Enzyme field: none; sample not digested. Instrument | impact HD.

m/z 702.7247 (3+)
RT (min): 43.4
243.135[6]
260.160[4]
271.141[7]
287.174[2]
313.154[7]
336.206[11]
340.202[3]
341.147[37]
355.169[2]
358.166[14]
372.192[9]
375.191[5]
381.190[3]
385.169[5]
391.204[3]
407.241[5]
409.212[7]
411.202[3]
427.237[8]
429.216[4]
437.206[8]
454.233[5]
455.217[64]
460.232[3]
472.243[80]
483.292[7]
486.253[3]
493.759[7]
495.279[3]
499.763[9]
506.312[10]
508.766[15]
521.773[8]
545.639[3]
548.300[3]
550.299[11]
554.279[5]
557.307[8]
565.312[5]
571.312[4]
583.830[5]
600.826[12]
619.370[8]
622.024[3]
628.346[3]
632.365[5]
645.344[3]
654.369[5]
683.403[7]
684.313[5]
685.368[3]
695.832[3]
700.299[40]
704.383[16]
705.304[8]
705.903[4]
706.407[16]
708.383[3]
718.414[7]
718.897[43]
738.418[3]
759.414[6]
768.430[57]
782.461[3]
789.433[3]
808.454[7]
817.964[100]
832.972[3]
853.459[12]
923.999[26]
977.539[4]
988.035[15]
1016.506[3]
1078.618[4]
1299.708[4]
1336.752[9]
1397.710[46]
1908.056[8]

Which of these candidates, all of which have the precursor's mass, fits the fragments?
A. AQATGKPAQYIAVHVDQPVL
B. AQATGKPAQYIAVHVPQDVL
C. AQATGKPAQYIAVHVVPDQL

The answer is C, AQATGKPAQYIAVHVVPDQL. Compare the matched b and y ions: 17 for A, 17 for B and 22 for C.

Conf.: 99%
Peak annotations: y2-17 243.135 | y2 260.160 | b3 271.141 | TGK internal 287.174 | VHV internal 336.206 | PDQ internal 341.147 | b4-17 355.169 | y3-17 358.166 | b4 372.192 | y3 375.191 | AVHV internal 407.241 | b5-18 411.202 | b9^2+ 427.237 | b5 429.216 | y4-18 454.233 | y4-17 455.217 | y4 472.243 | b10-18^2+ 499.763 | b10^2+ 508.766 | y5-17 554.279 | b6 557.307 | b11^2+ 565.312 | y5 571.312 | b12^2+ 600.826 | b7 654.369 | b8-17 708.383 | b14^2+ 718.897 | b15-18^2+ 759.414 | b15^2+ 768.430 | y7-18 789.433 | b16^2+ 817.964 | b9 853.459 | b18^2+ 923.999 | y9 977.539 | b19^2+ 988.035 | b10 1016.506 | b13 1299.708